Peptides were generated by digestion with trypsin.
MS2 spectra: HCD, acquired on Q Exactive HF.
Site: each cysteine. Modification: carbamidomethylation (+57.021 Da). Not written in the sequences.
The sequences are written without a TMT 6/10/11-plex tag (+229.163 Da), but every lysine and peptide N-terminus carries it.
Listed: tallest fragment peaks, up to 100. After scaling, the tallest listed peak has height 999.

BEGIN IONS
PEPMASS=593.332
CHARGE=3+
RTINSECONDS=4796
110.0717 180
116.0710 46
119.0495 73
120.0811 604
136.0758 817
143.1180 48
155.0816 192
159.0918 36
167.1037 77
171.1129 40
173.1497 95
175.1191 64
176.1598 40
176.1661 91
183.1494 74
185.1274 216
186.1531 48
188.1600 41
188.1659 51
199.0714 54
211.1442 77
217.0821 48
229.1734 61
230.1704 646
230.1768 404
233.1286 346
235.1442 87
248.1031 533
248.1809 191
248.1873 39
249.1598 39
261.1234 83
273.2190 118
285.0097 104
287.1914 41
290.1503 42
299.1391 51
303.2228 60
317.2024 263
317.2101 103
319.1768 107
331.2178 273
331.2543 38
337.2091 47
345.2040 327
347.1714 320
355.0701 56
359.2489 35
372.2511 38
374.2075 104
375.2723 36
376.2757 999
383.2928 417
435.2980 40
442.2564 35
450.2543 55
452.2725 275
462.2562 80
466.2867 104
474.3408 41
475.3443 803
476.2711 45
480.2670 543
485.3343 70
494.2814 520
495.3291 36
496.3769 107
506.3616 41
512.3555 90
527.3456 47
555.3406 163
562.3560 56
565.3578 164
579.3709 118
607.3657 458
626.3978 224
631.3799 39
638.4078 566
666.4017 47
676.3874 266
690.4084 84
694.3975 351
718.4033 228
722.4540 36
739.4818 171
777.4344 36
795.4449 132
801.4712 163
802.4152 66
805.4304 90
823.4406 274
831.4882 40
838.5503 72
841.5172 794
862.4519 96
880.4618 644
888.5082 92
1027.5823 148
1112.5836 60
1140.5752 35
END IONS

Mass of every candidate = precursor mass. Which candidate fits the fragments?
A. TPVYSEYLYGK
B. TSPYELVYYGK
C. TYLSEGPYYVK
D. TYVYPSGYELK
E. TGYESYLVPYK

C (TYLSEGPYYVK). How many b and y ions does each candidate match? 5 for A, 2 for B, 11 for C, 3 for D and 2 for E.

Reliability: almost certain
Matched peaks: 376.2757 y1 | 136.0758 imm. Y | 475.3443 y2 | 230.1704 intact tag | 880.4618 b6 | 638.4078 y3 | 494.2814 b2 | 607.3657 b3 | 694.3975 b4 | 823.4406 b5 | 331.2178 b1 | 676.3874 b4-H2O | 801.4712 y4 | 795.4449 a5 | 579.3709 a3 | 466.2867 a2 | 862.4519 b6-H2O | 805.4304 b5-H2O | 303.2228 a1 | 1112.5836 a8 | 666.4017 a4 | 476.2711 b2-H2O | 1140.5752 b8 | 359.2489 y1-NH3